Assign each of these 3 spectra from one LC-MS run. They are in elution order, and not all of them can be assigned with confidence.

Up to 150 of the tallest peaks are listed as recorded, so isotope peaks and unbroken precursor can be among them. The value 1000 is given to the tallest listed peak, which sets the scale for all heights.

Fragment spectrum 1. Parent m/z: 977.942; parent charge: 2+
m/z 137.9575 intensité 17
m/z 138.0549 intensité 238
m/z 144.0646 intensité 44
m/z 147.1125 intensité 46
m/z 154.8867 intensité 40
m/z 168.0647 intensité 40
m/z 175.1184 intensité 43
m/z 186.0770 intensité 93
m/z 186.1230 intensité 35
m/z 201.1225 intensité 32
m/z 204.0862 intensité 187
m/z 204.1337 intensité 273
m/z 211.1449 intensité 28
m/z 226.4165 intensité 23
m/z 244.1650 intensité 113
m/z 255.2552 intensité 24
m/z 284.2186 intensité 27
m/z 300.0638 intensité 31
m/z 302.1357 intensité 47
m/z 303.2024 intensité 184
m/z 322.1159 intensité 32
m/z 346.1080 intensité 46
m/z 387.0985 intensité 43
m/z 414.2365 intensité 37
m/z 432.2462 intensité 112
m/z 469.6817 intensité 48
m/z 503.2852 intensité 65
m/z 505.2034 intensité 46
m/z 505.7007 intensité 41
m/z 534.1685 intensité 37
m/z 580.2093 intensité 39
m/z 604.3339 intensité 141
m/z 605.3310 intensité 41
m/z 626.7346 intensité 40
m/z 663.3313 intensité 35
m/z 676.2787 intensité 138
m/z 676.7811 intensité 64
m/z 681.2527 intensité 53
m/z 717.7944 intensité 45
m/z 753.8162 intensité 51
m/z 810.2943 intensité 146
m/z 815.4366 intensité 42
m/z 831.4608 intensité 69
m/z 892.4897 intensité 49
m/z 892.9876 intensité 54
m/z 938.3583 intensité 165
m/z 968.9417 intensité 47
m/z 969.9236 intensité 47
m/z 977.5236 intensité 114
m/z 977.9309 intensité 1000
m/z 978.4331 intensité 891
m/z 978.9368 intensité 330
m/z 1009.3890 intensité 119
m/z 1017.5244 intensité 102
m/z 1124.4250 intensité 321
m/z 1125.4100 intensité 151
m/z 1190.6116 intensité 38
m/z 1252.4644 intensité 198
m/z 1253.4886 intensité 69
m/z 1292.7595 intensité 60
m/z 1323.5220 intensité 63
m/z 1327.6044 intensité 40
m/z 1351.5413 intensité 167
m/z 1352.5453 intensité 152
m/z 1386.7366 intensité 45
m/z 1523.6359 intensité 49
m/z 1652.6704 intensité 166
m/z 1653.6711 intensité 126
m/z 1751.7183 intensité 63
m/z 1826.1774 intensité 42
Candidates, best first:
#1 M[Oxidation]TD[Dehydrated]SFTEQADQVTAEVGK (25%)
#2 M[Oxidation]TDSFTE[Dehydrated]QADQVTAEVGK (20%)
#3 M[Oxidation]TDS[Dehydrated]FTEQADQVTAEVGK (15%)
#4 M[Oxidation]TDSFT[Dehydrated]EQADQVTAEVGK (15%)
#5 another sequence or form (25%)
Explained peaks (top candidate):
- 147.1125: y1
- 186.1230: y2-H2O
- 201.1225: internal VT
- 204.1337: y2
- 302.1357: internal TAE
- 303.2024: y3
- 346.1080: b3
- 414.2365: y4-H2O
- 432.2462: y4
- 503.2852: y5
- 580.2093: b5
- 604.3339: y6
- 681.2527: b6
- 810.2943: b7
- 831.4608: y8
- 938.3583: b8
- 968.9417: precursor-H2O++
- 1009.3890: b9
- 1017.5244: y10
- 1124.4250: b10
- 1252.4644: b11
- 1351.5413: b12
- 1352.5453: b12 13C
- 1523.6359: b14
- 1652.6704: b15
- 1653.6711: b15 13C
- 1751.7183: b16

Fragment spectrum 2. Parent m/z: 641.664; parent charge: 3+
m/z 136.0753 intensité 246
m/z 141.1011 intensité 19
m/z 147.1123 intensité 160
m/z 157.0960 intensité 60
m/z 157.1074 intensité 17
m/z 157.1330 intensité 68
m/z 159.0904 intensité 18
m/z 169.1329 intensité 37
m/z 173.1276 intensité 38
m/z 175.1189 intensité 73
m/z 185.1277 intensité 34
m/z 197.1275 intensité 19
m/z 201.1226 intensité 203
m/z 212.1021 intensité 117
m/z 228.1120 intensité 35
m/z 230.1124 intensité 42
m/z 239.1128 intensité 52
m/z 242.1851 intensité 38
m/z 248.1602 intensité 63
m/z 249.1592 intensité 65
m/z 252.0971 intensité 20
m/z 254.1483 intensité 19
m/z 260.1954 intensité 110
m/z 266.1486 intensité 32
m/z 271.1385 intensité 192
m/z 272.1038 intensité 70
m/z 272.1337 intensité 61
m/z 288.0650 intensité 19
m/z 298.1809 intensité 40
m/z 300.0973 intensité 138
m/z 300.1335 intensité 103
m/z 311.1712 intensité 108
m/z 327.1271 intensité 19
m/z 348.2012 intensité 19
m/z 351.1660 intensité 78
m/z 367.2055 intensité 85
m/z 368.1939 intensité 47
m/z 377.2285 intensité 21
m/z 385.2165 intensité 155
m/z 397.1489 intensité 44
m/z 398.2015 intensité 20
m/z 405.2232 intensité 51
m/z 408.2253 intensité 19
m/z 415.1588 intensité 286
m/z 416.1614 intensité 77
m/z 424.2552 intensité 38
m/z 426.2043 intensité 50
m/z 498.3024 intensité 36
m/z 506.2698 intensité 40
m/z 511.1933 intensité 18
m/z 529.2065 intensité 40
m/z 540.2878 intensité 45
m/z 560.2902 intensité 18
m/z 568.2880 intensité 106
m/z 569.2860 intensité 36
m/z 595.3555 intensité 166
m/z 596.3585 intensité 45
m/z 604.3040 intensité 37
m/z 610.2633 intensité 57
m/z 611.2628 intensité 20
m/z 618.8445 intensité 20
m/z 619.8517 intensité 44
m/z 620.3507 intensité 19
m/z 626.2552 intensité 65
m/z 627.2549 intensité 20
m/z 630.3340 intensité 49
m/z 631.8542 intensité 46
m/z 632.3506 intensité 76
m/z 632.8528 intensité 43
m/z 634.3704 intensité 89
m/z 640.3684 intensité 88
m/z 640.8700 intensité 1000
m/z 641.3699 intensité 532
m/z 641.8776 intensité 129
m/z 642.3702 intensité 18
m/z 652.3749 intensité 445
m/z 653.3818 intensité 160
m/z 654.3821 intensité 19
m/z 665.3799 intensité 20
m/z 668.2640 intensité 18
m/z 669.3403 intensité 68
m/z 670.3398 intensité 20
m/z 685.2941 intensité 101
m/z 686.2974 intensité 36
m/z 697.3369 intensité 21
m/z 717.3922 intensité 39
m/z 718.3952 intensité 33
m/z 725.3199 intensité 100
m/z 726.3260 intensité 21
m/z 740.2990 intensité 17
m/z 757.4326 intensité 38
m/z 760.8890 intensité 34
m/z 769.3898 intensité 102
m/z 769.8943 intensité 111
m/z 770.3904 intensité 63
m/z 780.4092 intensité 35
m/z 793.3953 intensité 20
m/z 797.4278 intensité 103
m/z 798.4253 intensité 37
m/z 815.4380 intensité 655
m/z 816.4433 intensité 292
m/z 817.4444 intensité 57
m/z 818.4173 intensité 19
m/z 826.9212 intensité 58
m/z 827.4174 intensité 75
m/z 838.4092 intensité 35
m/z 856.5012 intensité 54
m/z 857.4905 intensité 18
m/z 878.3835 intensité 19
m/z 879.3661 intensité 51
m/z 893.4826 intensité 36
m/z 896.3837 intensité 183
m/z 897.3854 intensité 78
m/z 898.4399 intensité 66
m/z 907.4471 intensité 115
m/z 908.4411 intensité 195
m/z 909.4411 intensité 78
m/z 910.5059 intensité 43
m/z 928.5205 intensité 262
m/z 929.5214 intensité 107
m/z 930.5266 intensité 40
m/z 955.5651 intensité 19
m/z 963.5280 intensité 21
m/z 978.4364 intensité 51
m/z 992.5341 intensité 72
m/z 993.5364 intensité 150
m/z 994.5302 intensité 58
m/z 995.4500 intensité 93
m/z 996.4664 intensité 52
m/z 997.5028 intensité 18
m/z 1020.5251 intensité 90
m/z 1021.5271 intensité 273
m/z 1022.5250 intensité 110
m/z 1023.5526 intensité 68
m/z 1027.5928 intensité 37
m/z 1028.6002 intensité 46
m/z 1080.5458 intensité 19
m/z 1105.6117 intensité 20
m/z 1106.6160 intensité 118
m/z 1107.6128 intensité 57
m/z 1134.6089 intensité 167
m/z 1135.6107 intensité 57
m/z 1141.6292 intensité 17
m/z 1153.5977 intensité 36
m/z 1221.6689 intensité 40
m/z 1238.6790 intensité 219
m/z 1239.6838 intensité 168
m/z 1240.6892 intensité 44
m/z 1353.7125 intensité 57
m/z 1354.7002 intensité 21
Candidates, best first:
#1 VGNPW[Oxidation]DPNVLYGPLHTK (65%)
#2 VGNP[Oxidation]WDPNVLYGPLHTK (5%)
#3 another sequence or form (30%)
Explained peaks (top candidate):
- 136.0753: Y immonium
- 147.1123: y1
- 157.0960: b2
- 159.0904: W immonium
- 212.1021: internal NP
- 239.1128: internal HT
- 248.1602: y2
- 271.1385: b3
- 298.1809: y5++
- 300.1335: internal PW[Oxidation]
- 311.1712: internal PNV
- 327.1271: internal DPN
- 348.2012: internal PLH
- 351.1660: b4-NH3
- 367.2055: y3-H2O
- 368.1939: b4
- 385.2165: y3
- 405.2232: internal GPLH
- 408.2253: y7++
- 415.1588: internal PW[Oxidation]D
- 416.1614: internal PW[Oxidation]D 13C
- 424.2552: internal PNVL
- 498.3024: y4
- 595.3555: y5
- 596.3585: y5 13C
- 619.8517: y11++
- 620.3507: y11++ 13C
- 626.2552: internal PW[Oxidation]DPN
- 627.2549: internal PW[Oxidation]DPN 13C
- 634.3704: y6-H2O
- 652.3749: y6
- 653.3818: y6 13C
- 654.3821: y6 13C2
- 668.2640: b6-NH3
- 685.2941: b6
- 686.2974: b6 13C
- 725.3199: internal PW[Oxidation]DPNV
- 726.3260: internal PW[Oxidation]DPNV 13C
- 769.3898: y13-H2O++
- 769.8943: y13-NH3++
- 770.3904: y13-NH3++ 13C
- 797.4278: y7-H2O
- 798.4253: y7-H2O 13C
- 815.4380: y7
- 816.4433: y7 13C
- 817.4444: y7 13C2
- 818.4173: y14-NH3++
- 826.9212: y14++
- 827.4174: y14++ 13C
- 838.4092: b15++
- 878.3835: b8-H2O
- 879.3661: b8-NH3
- 896.3837: b8
- 897.3854: b8 13C
- 910.5059: y8-H2O
- 928.5205: y8
- 929.5214: y8 13C
- 930.5266: y8 13C2
- 978.4364: b9-NH3
- 995.4500: b9
- 1027.5928: y9
- 1028.6002: y9 13C
- 1141.6292: y10
- 1221.6689: y11-NH3
- 1238.6790: y11
- 1239.6838: y11 13C
- 1240.6892: y11 13C2
- 1353.7125: y12

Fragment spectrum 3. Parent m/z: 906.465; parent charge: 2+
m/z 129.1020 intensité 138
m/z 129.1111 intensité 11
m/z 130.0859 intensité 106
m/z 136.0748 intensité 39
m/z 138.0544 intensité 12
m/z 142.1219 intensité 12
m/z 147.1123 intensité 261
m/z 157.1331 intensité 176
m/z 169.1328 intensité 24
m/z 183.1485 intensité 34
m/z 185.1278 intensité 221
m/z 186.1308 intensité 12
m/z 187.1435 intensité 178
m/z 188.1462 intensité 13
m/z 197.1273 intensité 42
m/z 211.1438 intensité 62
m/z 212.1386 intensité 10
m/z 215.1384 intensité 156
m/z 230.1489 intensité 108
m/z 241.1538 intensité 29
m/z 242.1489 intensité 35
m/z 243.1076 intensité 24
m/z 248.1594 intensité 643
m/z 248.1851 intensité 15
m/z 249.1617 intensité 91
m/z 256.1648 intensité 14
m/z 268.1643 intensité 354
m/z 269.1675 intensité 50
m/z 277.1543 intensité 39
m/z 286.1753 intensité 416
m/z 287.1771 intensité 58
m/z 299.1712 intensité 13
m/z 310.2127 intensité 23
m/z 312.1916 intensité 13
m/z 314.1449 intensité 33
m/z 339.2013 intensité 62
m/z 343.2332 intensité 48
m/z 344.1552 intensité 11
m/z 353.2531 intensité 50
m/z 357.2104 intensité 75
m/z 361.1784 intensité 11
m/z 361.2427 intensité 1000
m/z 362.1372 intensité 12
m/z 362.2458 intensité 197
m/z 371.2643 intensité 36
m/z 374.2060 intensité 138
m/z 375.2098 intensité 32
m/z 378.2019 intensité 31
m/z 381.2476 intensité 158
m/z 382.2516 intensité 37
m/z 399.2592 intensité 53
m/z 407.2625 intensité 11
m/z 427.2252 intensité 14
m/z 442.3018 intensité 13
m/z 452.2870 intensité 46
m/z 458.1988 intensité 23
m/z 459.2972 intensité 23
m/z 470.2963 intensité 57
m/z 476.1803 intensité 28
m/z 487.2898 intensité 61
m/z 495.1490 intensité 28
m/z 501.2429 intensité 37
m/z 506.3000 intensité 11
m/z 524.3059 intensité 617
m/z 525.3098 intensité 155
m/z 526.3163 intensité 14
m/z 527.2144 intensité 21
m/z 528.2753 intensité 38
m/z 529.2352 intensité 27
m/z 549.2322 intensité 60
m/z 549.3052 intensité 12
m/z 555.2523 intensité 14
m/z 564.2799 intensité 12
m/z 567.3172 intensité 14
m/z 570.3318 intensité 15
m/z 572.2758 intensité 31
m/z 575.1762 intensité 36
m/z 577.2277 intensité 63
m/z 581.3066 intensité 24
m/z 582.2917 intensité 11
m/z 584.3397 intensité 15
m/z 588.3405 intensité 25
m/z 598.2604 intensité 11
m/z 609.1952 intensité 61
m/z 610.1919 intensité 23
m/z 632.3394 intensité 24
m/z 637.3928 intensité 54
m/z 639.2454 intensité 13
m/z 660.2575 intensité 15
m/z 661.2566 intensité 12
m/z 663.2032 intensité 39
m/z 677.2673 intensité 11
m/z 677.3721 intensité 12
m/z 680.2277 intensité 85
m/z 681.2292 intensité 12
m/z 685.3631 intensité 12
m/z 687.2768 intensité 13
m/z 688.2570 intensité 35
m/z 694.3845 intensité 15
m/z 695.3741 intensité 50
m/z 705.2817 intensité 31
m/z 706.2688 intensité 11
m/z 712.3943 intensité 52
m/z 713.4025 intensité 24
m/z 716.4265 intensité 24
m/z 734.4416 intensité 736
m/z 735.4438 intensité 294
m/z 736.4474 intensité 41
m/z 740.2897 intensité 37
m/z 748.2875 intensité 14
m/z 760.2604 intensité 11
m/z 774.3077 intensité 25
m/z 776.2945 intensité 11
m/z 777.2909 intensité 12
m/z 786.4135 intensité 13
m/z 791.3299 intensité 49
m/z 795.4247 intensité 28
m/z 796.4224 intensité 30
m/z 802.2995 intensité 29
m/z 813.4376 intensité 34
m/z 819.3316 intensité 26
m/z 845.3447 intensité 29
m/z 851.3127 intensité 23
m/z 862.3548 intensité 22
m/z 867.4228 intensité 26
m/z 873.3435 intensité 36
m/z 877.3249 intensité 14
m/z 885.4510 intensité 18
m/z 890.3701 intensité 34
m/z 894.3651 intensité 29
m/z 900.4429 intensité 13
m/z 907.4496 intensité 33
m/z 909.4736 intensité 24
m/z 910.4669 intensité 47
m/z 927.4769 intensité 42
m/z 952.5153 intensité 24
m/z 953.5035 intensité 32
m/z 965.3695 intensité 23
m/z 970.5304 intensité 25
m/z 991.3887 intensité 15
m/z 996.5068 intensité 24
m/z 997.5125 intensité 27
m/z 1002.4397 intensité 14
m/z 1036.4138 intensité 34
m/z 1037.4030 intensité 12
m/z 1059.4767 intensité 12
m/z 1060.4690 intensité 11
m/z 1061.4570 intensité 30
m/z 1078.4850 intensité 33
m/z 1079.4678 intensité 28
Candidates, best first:
#1 AITIANQTNC[Trioxidation]PLYITK (90%)
Calculated monoisotopic mass: 1810.9135 Da
Explained intensity: 79%
Explained peaks:
- 129.1020: y1-H2O
- 130.0859: y1-NH3
- 136.0748: Y immonium
- 147.1123: y1
- 157.1331: a2
- 183.1485: internal PL-CO
- 185.1278: b2
- 186.1308: b2 13C
- 187.1435: internal IT-CO
- 188.1462: internal IT-CO 13C
- 197.1273: internal IT-H2O
- 211.1438: internal PL
- 215.1384: internal IT
- 230.1489: y2-H2O
- 243.1076: internal NQ
- 248.1594: y2
- 249.1617: y2 13C
- 268.1643: b3-H2O
- 269.1675: b3-H2O 13C
- 277.1543: internal LY
- 286.1753: b3
- 287.1771: b3 13C
- 299.1712: internal IAN
- 314.1449: internal ANQ
- 343.2332: y3-H2O
- 344.1552: internal NQT
- 361.2427: y3
- 362.1372: internal C[Trioxidation]PL
- 362.2458: y3 13C
- 371.2643: a4
- 374.2060: internal PLY
- 375.2098: internal PLY 13C
- 378.2019: internal YIT
- 381.2476: b4-H2O
- 382.2516: b4-H2O 13C
- 399.2592: b4
- 427.2252: internal IANQ
- 442.3018: a5
- 452.2870: b5-H2O
- 458.1988: internal NQTN
- 470.2963: b5
- 476.1803: internal NC[Trioxidation]PL
- 487.2898: internal PLYI
- 495.1490: internal QTNC[Trioxidation]
- 506.3000: y4-H2O
- 524.3059: y4
- 525.3098: y4 13C
- 526.3163: y4 13C2
- 567.3172: b6-NH3
- 584.3397: b6
- 588.3405: internal PLYIT
- 637.3928: y5
- 694.3845: b7-H2O
- 695.3741: b7-NH3
- 712.3943: b7
- 713.4025: b7 13C
- 716.4265: y6-H2O
- 734.4416: y6
- 735.4438: y6 13C
- 736.4474: y6 13C2
- 795.4247: b8-H2O
- 796.4224: b8-NH3
- 813.4376: b8
- 867.4228: y7-H2O
- 909.4736: b9-H2O
- 910.4669: b9-NH3
- 927.4769: b9
- 1061.4570: b10-NH3
- 1078.4850: b10

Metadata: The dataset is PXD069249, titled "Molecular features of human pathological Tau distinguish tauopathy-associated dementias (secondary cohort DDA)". Species of origin: Homo sapiens. Pathological Tau was isolated from post-mortem brain tissue of people with different tauopathies to find disease-specific molecular features. This subset compares progressive supranuclear palsy, corticobasal degeneration and Pick's disease in one brain region (Brodmann area 39). Recorded for this sample: material: brain tissue, Brodmann area 39; extract: sarkosyl-insoluble fraction; clinical group: corticobasal degeneration. The proteins had been digested by trypsin. Acquisition: HCD on Q Exactive HF.